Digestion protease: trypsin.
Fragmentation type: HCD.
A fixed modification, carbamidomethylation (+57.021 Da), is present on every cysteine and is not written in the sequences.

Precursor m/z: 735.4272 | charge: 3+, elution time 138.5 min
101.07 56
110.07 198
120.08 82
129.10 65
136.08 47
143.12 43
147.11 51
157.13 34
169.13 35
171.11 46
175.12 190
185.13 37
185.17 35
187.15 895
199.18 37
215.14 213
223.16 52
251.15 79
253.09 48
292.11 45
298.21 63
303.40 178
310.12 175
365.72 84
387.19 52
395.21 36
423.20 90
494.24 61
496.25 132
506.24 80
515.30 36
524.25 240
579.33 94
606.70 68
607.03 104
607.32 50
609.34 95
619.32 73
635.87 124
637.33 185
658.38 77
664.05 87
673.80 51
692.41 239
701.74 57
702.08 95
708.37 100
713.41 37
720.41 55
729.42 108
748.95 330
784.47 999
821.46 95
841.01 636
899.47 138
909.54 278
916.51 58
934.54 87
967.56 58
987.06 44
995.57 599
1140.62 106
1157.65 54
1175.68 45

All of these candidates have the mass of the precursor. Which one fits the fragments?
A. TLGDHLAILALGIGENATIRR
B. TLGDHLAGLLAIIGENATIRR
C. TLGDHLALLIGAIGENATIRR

Choice C (TLGDHLALLIGAIGENATIRR). How many b and y ions does each candidate match? 19 for A, 15 for B and 21 for C.

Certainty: 99%
Interpreted peaks: 110.07 H immonium; 143.12 int LG-CO; 157.13 int LA-CO; 171.11 int LG; 175.12 y1; 185.13 int LA; 187.15 a2; 215.14 b2; 223.16 int HL-CO; 251.15 int HL; 253.09 int DH; 298.21 int LAL; 310.12 int GDH; 365.72 y6++; 387.19 b4; 423.20 int LGDH; 496.25 a5; 506.24 b5-H2O; 515.30 y9++; 524.25 b5; 579.33 y11++; 609.34 a6; 619.32 b6-H2O; 635.87 y12++; 637.33 b6; 664.05 y19+++; 692.41 y13++; 701.74 y20+++; 702.08 y20+++ M+1; 708.37 b7; 713.41 y6-NH3; 729.42 p-H2O+++; 748.95 y14++; 784.47 y15++; 821.46 b8; 841.01 y16++; 899.47 y8-NH3; 909.54 y17++; 916.51 y8; 934.54 b9; 987.06 y19-NH3++; 995.57 y19++; 1140.62 y11-NH3; 1157.65 y11; 1175.68 b12